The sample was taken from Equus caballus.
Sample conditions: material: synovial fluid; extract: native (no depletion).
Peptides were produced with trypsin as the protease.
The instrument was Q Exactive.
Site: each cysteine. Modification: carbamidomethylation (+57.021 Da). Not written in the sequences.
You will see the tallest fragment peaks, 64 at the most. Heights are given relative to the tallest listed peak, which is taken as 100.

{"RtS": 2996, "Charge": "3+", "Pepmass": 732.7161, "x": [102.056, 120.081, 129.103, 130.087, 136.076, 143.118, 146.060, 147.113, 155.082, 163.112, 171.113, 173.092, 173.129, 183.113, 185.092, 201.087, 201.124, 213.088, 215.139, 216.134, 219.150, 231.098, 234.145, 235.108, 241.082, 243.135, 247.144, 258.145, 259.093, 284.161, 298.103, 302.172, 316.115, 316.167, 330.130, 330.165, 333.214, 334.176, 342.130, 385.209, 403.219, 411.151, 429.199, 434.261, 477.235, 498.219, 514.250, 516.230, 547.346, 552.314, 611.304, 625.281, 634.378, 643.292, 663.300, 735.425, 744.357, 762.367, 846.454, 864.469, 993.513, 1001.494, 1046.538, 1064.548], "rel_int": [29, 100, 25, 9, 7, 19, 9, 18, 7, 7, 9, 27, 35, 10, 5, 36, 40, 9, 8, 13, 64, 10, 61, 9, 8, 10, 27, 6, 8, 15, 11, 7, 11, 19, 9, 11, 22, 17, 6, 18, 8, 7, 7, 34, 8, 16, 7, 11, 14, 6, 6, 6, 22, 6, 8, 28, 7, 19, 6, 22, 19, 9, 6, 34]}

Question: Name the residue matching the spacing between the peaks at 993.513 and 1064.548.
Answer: gap=71.035; residue=alanine (A); residue mass=71.037

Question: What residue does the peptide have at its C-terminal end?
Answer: The residue is lysine (K).

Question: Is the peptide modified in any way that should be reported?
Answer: No, there is none to report.

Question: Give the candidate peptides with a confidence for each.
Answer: VFSLEADLSGIAEETSLTVSK
Probability: 0.99

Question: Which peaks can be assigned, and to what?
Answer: {"147.113": "y1", "234.145": "y2", "333.214": "y3", "434.261": "y4", "547.346": "y5", "634.378": "y6", "735.425": "y7", "864.469": "y8", "993.513": "y9", "1064.548": "y10", "247.144": "b2", "334.176": "b3", "762.367": "b7", "129.103": "y1-H2O", "130.087": "y1-NH3", "216.134": "y2-H2O", "846.454": "y8-H2O", "1046.538": "y10-H2O", "316.167": "b3-H2O", "744.357": "b7-H2O", "1001.494": "b10-H2O", "219.150": "a2", "143.118": "int(GI-CO)", "171.113": "int(GI)", "173.092": "int(EA-CO)", "173.129": "int(SL-CO)", "183.113": "int(SL-H2O)", "201.087": "int(EA)", "201.124": "int(SL)", "213.088": "int(ET-H2O)", "215.139": "int(LT)", "231.098": "int(ET)", "235.108": "int(FS)", "241.082": "int(EE-H2O)", "243.135": "int(LE)", "258.145": "int(LSG)", "259.093": "int(EE)", "284.161": "int(TSL-H2O)", "298.103": "int(EAD-H2O)", "302.172": "int(TSL)", "316.115": "int(EAD)", "330.130": "int(AEE)", "330.165": "int(SLE)", "403.219": "int(TSLT)", "429.199": "int(LEAD)", "477.235": "int(FSLE)", "102.056": "imm(E)", "120.081": "imm(F)"}

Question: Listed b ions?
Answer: b2, b3 and b7.

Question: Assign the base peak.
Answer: m/z 120.081 corresponds to imm(F), i.e. the immonium ion of phenylalanine.

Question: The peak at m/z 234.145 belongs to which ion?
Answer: Ion: y2. m/z: 234.145. Corresponds to the last 2 residues (SK), charge 1+.

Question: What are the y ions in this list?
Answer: y1, y2, y3, y4, y5, y6, y7, y8, y9 and y10.